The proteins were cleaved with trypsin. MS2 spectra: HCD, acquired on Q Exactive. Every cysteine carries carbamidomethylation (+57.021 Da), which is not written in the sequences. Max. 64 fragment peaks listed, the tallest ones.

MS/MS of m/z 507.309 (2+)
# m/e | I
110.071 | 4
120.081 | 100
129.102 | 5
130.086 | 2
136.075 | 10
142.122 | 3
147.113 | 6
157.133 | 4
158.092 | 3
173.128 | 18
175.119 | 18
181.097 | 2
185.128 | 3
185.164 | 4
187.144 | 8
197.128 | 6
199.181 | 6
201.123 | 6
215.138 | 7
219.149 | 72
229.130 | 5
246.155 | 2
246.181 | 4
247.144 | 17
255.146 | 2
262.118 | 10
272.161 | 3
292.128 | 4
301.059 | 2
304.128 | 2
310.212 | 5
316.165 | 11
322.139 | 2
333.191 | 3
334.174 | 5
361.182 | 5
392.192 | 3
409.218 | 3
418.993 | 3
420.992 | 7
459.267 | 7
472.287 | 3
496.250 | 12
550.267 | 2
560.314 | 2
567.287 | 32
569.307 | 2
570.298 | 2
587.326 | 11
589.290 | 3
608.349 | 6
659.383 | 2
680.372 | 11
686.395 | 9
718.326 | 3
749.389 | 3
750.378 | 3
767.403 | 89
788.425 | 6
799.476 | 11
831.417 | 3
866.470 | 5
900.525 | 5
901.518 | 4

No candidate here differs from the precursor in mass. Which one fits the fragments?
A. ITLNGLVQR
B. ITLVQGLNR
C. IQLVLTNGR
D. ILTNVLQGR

Choice B, ITLVQGLNR. Per candidate, the matched b and y ions number 5 for A, 7 for B, 4 for C and 3 for D.

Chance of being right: 99%
Marked peaks: 175.119 y1 +R | 459.267 y4 +GLN | 587.326 y5 +Q | 686.395 y6 +V | 799.476 y7 +L | 900.525 y8 +T | 215.138 b2 +IT | 158.092 y1-NH3 | 570.298 y5-NH3 | 197.128 b2-H2O | 310.212 b3-H2O | 187.144 a2